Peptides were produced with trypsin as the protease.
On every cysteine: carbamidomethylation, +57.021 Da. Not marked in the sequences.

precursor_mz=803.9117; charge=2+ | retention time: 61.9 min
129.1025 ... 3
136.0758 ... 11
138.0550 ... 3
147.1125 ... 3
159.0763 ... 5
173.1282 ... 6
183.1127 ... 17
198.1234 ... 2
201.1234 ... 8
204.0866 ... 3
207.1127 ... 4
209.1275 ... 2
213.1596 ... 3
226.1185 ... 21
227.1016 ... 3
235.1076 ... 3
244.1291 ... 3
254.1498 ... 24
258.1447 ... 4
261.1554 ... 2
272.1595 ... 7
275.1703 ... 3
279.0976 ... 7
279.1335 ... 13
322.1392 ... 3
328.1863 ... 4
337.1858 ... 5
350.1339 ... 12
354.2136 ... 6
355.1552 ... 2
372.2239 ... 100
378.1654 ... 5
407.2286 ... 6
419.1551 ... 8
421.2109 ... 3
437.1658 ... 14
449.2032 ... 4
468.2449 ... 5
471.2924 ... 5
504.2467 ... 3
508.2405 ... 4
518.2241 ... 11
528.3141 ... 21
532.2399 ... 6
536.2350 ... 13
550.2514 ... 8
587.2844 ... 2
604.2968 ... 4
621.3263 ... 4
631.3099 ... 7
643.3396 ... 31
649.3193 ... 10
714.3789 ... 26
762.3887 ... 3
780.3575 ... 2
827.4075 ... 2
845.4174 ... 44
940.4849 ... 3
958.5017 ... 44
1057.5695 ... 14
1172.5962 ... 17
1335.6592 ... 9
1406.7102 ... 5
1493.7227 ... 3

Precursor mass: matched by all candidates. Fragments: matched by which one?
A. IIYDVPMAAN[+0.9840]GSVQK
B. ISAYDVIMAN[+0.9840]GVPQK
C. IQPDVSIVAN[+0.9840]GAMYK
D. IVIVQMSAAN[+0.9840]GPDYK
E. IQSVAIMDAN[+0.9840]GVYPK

Candidate B.

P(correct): 0.99
Ions assigned: 147.11: y1; 275.17: y2; 372.22: y3; 471.29: y4; 528.31: y5; 643.34: y6; 714.38: y7; 845.42: y8; 958.50: y9; 1057.57: y10; 1172.60: y11; 1335.66: y12; 1406.71: y13; 1493.72: y14; 201.12: b2; 272.16: b3; 550.25: b5; 649.32: b6; 129.10: y1-H2O; 258.14: y2-NH3; 354.21: y3-H2O; 183.11: b2-H2O; 254.15: b3-H2O; 532.24: b5-H2O; 631.31: b6-H2O; 173.13: a2; 621.33: a6; 159.08: internal SA; 198.12: internal PQ-CO; 207.11: internal AY-CO; 213.16: internal VI; 226.12: internal PQ; 235.11: internal AY; 279.10: internal YD; 322.14: internal SAY; 328.19: internal DVI; 350.13: internal AYD; 378.17: internal YDV; 437.17: internal SAYD; 449.20: internal AYDV; 136.08: immonium Y